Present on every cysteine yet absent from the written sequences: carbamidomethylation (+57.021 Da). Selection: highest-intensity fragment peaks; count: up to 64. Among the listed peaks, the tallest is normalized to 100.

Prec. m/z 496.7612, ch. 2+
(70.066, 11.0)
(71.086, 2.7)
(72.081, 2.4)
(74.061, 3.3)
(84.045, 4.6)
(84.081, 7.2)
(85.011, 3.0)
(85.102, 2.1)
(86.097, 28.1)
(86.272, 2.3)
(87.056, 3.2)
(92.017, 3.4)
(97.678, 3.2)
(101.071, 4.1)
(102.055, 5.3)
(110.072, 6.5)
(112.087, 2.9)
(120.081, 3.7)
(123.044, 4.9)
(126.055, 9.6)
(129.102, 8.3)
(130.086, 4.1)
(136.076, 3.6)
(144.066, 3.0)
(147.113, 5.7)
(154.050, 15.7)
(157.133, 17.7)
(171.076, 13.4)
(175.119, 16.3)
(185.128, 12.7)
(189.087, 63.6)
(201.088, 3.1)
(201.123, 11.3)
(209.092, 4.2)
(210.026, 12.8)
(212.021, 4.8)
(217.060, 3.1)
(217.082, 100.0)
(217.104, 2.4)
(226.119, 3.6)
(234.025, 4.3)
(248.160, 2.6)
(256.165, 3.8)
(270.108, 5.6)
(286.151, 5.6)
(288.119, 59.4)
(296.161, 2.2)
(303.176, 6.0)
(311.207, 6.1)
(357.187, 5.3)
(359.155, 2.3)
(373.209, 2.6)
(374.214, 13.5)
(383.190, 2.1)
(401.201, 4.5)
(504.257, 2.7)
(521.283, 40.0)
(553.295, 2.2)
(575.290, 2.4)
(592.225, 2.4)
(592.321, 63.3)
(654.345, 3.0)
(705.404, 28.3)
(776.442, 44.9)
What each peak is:
84.045,imm. E-H2O
86.097,imm. L/I
101.071,imm. Q
102.055,imm. E
112.087,imm. R-NH3
120.081,imm. F
157.133,int. AL-CO
175.119,y1+
185.128,int. AL
189.087,a2+
201.088,int. EA
217.082,b2+
256.165,int. ALA
270.108,b3-H2O+
286.151,y2-NH3+
288.119,b3+
303.176,y2+
357.187,y3-NH3+
373.209,a4+
374.214,y3+
383.190,b4-H2O+
401.201,b4+
504.257,y4-NH3+
521.283,y4+
575.290,y5-NH3+
592.321,y5+
705.404,y6+
776.442,y7+
Peptide matches:
* SEALAFAQR (confidence 0.99)
Modifications: none; Elemental formula: C43H69N13O14; Mass error: -0.9 ppm; Cleavages seen: 7 of 8; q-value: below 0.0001; Measured neutral mass: 991.508 Da; Order not fixed by the main ion series: S1-E2

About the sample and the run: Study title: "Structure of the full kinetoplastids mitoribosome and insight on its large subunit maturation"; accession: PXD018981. Species listed for the study: Leishmania tarentolae and Trypanosoma cruzi cruzi. Proteins were digested with trypsin. Acquisition details: instrument Q Exactive, fragmentation HCD.